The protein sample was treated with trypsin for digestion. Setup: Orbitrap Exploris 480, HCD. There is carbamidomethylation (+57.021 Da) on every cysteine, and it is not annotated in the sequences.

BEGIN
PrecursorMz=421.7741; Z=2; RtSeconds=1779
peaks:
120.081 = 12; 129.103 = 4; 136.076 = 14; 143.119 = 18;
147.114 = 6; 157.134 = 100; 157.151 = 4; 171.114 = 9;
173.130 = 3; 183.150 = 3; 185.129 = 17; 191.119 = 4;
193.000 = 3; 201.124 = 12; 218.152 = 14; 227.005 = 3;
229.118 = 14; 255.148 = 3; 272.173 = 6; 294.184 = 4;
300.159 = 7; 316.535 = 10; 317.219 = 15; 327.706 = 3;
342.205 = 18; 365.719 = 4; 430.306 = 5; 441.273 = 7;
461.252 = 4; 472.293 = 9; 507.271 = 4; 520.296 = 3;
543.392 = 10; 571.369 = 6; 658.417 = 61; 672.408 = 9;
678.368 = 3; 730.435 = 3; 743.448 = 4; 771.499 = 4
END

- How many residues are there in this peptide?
  Number of residues: 8.

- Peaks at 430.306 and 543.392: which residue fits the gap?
  Here the gap is 113.086, a match for leucine or isoleucine (L/I) with its residue mass of 113.084.

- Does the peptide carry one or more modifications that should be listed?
  Negative.

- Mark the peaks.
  {"a_2": 157.134, "y_6": 658.417, "int(IDL)": 342.205, "int(VA-CO)": 143.119, "b_2": 185.129, "y_3": 317.219, "y_2": 218.152, "int(ID)": 229.118, "y_2-NH3": 201.124, "y_5": 543.392, "int(VA)": 171.114, "b_3": 300.159, "int(DLIV)": 441.273, "y_1": 147.114, "y_4": 430.306, "y_1-H2O": 129.103, "y_7": 771.499}

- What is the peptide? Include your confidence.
  1. AIDLIVAK (almost certain)